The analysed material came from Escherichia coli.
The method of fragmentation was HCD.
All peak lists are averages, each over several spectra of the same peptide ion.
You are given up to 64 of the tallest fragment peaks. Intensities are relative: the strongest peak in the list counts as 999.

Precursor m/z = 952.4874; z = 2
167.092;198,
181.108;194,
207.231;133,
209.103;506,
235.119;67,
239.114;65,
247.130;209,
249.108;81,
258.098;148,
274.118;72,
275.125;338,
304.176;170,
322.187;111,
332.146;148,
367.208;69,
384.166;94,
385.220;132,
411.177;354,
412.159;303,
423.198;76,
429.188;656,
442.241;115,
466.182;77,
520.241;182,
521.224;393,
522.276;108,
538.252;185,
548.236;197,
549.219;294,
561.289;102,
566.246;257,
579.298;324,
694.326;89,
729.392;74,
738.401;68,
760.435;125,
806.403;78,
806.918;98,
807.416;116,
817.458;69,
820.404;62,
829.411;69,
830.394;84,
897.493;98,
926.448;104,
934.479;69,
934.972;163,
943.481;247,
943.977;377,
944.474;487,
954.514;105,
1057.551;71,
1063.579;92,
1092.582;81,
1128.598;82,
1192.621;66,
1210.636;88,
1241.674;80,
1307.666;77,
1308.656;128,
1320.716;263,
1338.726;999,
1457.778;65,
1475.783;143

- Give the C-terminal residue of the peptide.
  K = lysine.

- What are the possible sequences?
  QYHHPLAIHLDH[Carbamidomethyl]HTK
Conf.: 0.90
Lower-ranked matches: QYHHPLAIHLDHH[Carbamidomethyl]TK (prob. 0.10)

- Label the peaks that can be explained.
  y(3) 385.220
y(4) 579.298
y(5) 694.326
y(6) 807.416
y(7) 944.474
y(8) 1057.551
y(9) 1128.598
y(10) 1241.674
y(11) 1338.726
y(12) 1475.783
y(12) 2+ 738.401
y(13) 2+ 806.918
b(3) 429.188
b(4) 566.246
b(10) 1210.636
y(3)-H2O 367.208
y(4)-H2O 561.289
y(11)-H2O 1320.716
y(12)-H2O 1457.778
y(12)-H2O 2+ 729.392
b(2)-H2O 274.118
b(3)-H2O 411.177
b(3)-NH3 412.159
b(4)-H2O 548.236
b(4)-NH3 549.219
b(7)-H2O 829.411
b(7)-NH3 830.394
b(11)-H2O 1307.666
b(11)-NH3 1308.656
b(13)-NH3 2+ 820.404
a(4) 538.252
precursor-H2O 2+ 943.481
precursor-NH3 2+ 943.977
HP internal 235.119
HT internal 239.114
HH-CO internal 247.130
HH internal 275.125
AIH internal 322.187
H[Carbamidomethyl]H internal 332.146
LDH[Carbamidomethyl] internal 423.198

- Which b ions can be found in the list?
  b3, b4 and b10.